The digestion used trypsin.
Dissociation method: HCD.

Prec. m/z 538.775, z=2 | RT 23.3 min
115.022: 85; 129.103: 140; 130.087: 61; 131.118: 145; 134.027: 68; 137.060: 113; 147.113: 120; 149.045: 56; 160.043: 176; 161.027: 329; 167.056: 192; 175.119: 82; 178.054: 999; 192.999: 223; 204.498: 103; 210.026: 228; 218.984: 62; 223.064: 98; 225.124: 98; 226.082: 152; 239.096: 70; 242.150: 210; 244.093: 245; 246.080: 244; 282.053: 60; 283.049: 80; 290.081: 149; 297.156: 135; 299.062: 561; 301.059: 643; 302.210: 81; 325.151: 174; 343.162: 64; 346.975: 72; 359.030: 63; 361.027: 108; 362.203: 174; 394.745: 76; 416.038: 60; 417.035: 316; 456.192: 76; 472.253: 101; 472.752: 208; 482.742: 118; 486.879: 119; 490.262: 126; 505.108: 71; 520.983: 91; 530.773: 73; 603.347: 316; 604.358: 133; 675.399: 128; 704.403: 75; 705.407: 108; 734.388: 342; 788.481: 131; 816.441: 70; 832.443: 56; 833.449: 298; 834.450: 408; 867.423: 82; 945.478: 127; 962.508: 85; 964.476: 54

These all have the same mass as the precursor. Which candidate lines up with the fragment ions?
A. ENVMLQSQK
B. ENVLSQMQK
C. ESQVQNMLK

A

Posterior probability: 99%
Annotated peaks: y(1)+ = 147.113, y(3)+ = 362.203, y(4)+ = 490.262, y(5)+ = 603.347, y(6)+ = 734.388, y(7)+ = 833.449, b(2)+ = 244.093, b(3)+ = 343.162, y(1)-H2O+ = 129.103, y(1)-NH3+ = 130.087, y(4)-H2O+ = 472.253, b(2)-H2O+ = 226.082, b(3)-H2O+ = 325.151, b(4)-H2O+ = 456.192